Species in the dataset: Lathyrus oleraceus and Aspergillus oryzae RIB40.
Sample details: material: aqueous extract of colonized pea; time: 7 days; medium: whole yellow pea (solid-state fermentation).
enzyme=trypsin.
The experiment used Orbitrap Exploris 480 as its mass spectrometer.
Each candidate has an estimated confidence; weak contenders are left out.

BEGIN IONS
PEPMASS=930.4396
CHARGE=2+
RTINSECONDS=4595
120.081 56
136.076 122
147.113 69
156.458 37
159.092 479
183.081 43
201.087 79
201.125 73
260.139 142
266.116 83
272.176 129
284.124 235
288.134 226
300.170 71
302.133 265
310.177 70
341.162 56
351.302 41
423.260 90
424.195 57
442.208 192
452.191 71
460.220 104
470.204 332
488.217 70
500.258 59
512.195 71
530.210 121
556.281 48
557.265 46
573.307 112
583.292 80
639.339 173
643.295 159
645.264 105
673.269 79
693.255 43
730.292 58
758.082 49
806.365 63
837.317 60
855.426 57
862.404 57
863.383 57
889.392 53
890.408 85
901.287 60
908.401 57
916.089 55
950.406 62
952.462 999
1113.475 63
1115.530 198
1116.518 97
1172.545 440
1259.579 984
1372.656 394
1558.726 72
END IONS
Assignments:
* 147.113 = y1 +K
* 310.177 = y2 +Y
* 423.260 = y3 +L
* 639.339 = y5 +SE
* 855.426 = y7 +TD
* 952.462 = y8 +P
* 1115.530 = y9 +Y
* 1172.545 = y10 +G
* 1259.579 = y11 +S
* 1372.656 = y12 +L
* 1558.726 = y13 +W
* 201.087 = b2 +EA
* 302.133 = b3 +T
* 488.217 = b4 +W
* 908.401 = b8
* 284.124 = b3-H2O
* 470.204 = b4-H2O
* 583.292 = b5-H2O
* 890.408 = b8-H2O
* 460.220 = a4
* 201.125 = int. LS
* 260.139 = int. TW-CO
* 272.176 = int. WL-CO
* 288.134 = int. TW
* 300.170 = int. WL
* 530.210 = int. PTDSE
* 643.295 = int. PTDSEL
* 136.076 = imm(Y)
* 159.092 = imm(W)
Putative peptide: EATWLSGYPTDSELYK
Assignment confidence: secure
PTMs: none; Elemental formula: C85H122N18O29; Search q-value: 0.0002; Residues the ladder does not order: E1-A2, T10-D11, S12-E13